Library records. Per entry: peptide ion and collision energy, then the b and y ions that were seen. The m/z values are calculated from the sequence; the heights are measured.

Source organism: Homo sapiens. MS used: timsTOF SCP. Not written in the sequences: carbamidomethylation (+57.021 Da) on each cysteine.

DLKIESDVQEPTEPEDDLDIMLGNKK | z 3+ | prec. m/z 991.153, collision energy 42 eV
357.213 <79> [b3]
470.297 <52> [b4]
514.767 <100> [b9²⁺]
516.299 <85> [y9²⁺]
559.356 <40> [y5]
599.340 <93> [b5]
678.338 <98> [b12²⁺]
686.372 <52> [b6]
744.374 <77> [y13²⁺]
801.399 <37> [b7]
803.481 <61> [y7]
808.895 <72> [y14²⁺]
859.419 <94> [y15²⁺]
918.508 <74> [y8]
1027.476 <87> [b18²⁺]
1031.592 <64> [y9]
1157.568 <64> [b10]
1187.060 <85> [y21²⁺]
1251.581 <79> [y22²⁺]
1484.712 <33> [b13]

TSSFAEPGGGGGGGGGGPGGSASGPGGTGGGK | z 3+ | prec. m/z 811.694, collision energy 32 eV
419.225 <40> [y5]
423.209 <73> [y11²⁺]
494.225 <54> [b5]
533.268 <55> [y7]
572.273 <50> [y15²⁺]
623.267 <56> [b6]
629.295 <49> [y17²⁺]
630.321 <40> [y8]
657.805 <73> [y18²⁺]
686.316 <100> [y19²⁺]
687.342 <38> [y9]
720.320 <33> [b7]
774.374 <65> [y10]
777.341 <28> [b8]
845.411 <37> [y11]
891.384 <52> [b10]
905.907 <62> [y26²⁺]
932.443 <48> [y12]
970.428 <36> [y27²⁺]
989.465 <29> [y13]
1233.513 <58> [b16]
1290.535 <30> [b17]

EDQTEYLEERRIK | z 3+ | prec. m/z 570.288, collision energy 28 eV
351.224 <28> [y5²⁺]
373.135 <15> [b3]
415.746 <30> [y6²⁺]
416.298 <10> [y3]
472.288 <16> [y7²⁺]
474.183 <5> [b4]
553.819 <82> [y8²⁺]
572.399 <19> [y4]
603.226 <14> [b5]
618.341 <51> [y9²⁺]
668.865 <100> [y10²⁺]
701.442 <19> [y5]
732.894 <33> [y11²⁺]
781.876 <20> [b12²⁺]
790.407 <6> [y12²⁺]

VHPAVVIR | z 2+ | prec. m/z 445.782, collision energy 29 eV
237.135 <12> [b2]
288.203 <10> [y2]
334.187 <11> [b3]
387.271 <11> [y3]
405.224 <7> [b4]
486.340 <17> [y4]
557.377 <25> [y5]
654.430 <100> [y6]
791.489 <8> [y7]